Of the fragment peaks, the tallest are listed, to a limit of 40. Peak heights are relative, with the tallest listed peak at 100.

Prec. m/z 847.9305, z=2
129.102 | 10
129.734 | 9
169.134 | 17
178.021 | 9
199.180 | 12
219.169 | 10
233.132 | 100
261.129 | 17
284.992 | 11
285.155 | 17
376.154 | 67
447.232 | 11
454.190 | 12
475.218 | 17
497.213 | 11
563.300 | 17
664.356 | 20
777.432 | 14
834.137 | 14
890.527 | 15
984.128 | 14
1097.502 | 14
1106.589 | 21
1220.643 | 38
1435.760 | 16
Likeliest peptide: M[Oxidation]IDVNTDILTVETSK
Confidence in the match: 0.99
Modifications: oxidation on M1 | Explained intensity: 66% | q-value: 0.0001 | Protein: Nesprin-1-like isoform X1 (LOC113497210, A0A7E5VVT2) | Protein positions: 8392-8406 | Protein's organism: Trichoplusia ni | Order not shown by the fragments: M1-I2, T6-D7, V11-K15
Peaks accounted for:
| m/z | ion |
|---|---|
| 129.102 | y1-18 |
| 233.132 | a2 |
| 261.129 | b2 |
| 376.154 | b3 |
| 475.218 | b4 |
| 563.300 | y5 |
| 664.356 | y6 |
| 777.432 | y7 |
| 890.527 | y8 |
| 1106.589 | y10 |
| 1220.643 | y11 |

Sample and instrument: The study covers Spodoptera frugiperda and Trichoplusia ni. Sample conditions: strain: High Five; material: cells; extract: tryptic peptides, high pH reversed-phase prefractionated; method: MaxQuant Andromeda peak list, HCD FTMS. Peptides were produced with trypsin as the protease. The software merged each recognised isotope cluster into one peak at charge 1.